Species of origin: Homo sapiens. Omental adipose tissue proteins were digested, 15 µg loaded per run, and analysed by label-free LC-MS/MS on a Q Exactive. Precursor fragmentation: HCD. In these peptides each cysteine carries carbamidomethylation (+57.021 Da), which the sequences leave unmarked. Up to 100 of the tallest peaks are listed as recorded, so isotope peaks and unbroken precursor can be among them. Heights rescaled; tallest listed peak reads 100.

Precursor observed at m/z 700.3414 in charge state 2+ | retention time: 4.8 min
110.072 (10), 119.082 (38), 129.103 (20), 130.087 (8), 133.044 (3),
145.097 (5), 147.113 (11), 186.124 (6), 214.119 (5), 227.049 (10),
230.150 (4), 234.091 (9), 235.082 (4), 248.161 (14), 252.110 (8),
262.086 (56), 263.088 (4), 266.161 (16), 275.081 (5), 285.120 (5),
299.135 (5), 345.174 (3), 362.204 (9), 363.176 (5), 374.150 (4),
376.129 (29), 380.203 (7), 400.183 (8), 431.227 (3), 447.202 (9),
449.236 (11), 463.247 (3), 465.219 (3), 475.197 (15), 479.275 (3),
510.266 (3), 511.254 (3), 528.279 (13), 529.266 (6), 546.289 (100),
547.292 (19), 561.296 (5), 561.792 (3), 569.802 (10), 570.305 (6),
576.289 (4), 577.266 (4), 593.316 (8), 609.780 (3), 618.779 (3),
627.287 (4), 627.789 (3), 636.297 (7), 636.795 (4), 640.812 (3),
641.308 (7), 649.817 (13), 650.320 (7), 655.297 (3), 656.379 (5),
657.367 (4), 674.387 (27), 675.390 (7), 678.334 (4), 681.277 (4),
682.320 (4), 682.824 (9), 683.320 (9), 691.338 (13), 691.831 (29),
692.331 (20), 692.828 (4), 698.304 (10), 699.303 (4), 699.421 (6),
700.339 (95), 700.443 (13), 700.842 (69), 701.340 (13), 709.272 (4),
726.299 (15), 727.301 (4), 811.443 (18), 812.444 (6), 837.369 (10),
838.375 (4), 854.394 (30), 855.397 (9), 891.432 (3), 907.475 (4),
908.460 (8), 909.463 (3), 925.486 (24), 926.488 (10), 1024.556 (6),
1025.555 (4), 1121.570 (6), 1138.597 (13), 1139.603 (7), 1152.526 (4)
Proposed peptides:
* TCNVNHKPSNTK (confidence 99%)
Modifications: only the fixed ones
Calculated monoisotopic mass: 1398.6674 Da
Error: +0.6 ppm
Matched intensity: 85%
Bond coverage: 11 of 11
Source protein: Immunoglobulin heavy constant gamma 3 (IGHG3, P01860)
Protein positions: 82-93
Organism: Homo sapiens
Residues whose order the peaks leave open: none
Labelled peaks:
* 110.072 = immonium H
* 129.103 = y1-H2O
* 130.087 = y1-NH3
* 133.044 = immonium C(cam)
* 147.113 = y1
* 186.124 = internal-NV-CO
* 214.119 = internal-NV
* 230.150 = y2-H2O
* 234.091 = a2
* 248.161 = y2
* 252.110 = internal-NH
* 262.086 = b2
* 263.088 = b2 M+1
* 266.161 = internal-HK
* 275.081 = internal-CN
* 299.135 = internal-PSN
* 345.174 = y3-NH3
* 362.204 = y3
* 374.150 = internal-CNV
* 376.129 = b3
* 380.203 = internal-NHK
* 400.183 = internal-PSNT
* 431.227 = y4-H2O
* 447.202 = a4
* 449.236 = y4
* 463.247 = y8++
* 465.219 = internal-NVNH
* 475.197 = b4
* 479.275 = internal-VNHK
* 528.279 = y5-H2O
* 529.266 = y5-NH3
* 546.289 = y5
* 547.292 = y5 M+1
* 569.802 = y10++
* 570.305 = y10++ M+1
* 618.779 = b11-NH3++
* 627.287 = b11++
* 627.789 = b11++ M+1
* 640.812 = y11-H2O++
* 641.308 = y11-NH3++
* 649.817 = y11++
* 650.320 = y11++ M+1
* 656.379 = y6-H2O
* 674.387 = y6
* 675.390 = y6 M+1
* 691.338 = parent-H2O++
* 691.831 = parent-NH3++
* 692.331 = parent-NH3++ M+1
* 692.828 = parent-NH3++ M+2
* 698.304 = a6
* 699.303 = a6 M+1
* 700.339 = parent++
* 700.842 = parent++ M+1
* 701.340 = parent++ M+2
* 709.272 = b6-NH3
* 726.299 = b6
* 727.301 = b6 M+1
* 811.443 = y7
* 812.444 = y7 M+1
* 837.369 = b7-NH3
* 838.375 = b7-NH3 M+1
* 854.394 = b7
* 855.397 = b7 M+1
* 907.475 = y8-H2O
* 908.460 = y8-NH3
* 909.463 = y8-NH3 M+1
* 925.486 = y8
* 926.488 = y8 M+1
* 1024.556 = y9
* 1025.555 = y9 M+1
* 1121.570 = y10-NH3
* 1138.597 = y10
* 1139.603 = y10 M+1
* 1152.526 = b10